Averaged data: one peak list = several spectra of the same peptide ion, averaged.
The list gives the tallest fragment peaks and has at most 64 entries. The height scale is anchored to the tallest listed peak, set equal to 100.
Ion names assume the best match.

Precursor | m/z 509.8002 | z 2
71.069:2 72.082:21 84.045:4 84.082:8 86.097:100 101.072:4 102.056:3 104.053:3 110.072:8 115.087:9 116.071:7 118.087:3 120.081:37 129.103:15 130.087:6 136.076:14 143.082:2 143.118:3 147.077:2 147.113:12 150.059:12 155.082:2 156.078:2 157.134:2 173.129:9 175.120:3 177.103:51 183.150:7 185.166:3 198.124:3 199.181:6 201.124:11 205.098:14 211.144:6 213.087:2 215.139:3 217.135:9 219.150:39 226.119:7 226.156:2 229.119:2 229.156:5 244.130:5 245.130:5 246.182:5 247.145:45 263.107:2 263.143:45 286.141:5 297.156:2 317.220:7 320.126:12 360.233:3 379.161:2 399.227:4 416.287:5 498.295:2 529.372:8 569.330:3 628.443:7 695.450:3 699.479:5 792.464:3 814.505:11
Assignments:
y1 +K	147.113
y2 +V	246.182
y3 +A	317.220
y4 +V	416.287
y5 +L	529.372
y6 +V	628.443
y7 +A	699.479
y8 +D	814.505
b2 +GF	205.098
b3 +D	320.126
y1-H2O	129.103
y1-NH3	130.087
y2-NH3	229.156
a2	177.103
internal FD	263.107
internal DAV	286.141
internal DAVL	399.227
imm. V	72.082
imm. K-NH3	84.082
imm. L/I	86.097
imm. F	120.081
Ranking:
1) GFDAVLVAVK [high, 99%]
Chemical formula: C48H79N11O13; Share of listed intensity explained: 52%; Backbone bonds with an ion: 8 of 9; Protein's organism: Escherichia coli; Order not fixed by the main ion series: G1-F2

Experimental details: The sample was taken from Escherichia coli. How were the ions fragmented? By HCD.